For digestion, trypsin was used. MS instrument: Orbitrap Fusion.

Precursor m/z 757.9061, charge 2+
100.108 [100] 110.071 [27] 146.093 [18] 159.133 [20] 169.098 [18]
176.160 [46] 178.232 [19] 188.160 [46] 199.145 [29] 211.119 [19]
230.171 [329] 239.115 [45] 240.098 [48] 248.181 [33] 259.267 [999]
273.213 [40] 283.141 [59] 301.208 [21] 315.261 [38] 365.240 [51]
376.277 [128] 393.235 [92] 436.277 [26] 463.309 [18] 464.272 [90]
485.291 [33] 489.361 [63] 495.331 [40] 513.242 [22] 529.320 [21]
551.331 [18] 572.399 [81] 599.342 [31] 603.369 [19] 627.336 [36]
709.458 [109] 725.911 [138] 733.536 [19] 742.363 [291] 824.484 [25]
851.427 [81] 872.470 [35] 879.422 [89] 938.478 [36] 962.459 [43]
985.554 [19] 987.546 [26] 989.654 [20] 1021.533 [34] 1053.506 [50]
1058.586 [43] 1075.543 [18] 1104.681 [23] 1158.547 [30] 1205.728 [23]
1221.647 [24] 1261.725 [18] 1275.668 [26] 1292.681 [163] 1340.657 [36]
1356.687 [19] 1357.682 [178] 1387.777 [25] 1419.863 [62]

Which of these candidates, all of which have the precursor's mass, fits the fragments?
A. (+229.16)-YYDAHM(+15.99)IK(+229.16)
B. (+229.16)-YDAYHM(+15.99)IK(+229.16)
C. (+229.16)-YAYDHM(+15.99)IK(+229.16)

C fits best. Count of matched b and y ions: 5 for A, 5 for B and 7 for C.

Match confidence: 99%
What each peak is: {"376.277": "y1", "489.361": "y2", "393.235": "b1", "464.272": "b2", "627.336": "b3", "742.363": "b4", "879.422": "b5", "572.399": "y3-CH4SO", "709.458": "y4-CH4SO", "824.484": "y5-CH4SO", "987.546": "y6-CH4SO", "1058.586": "y7-CH4SO", "962.459": "b6-CH4SO", "1075.543": "b7-CH4SO", "365.240": "a1", "436.277": "a2", "599.342": "a3", "851.427": "a5", "725.911": "parent-CH4SO²⁺", "110.071": "immonium H", "230.171": "intact tag"}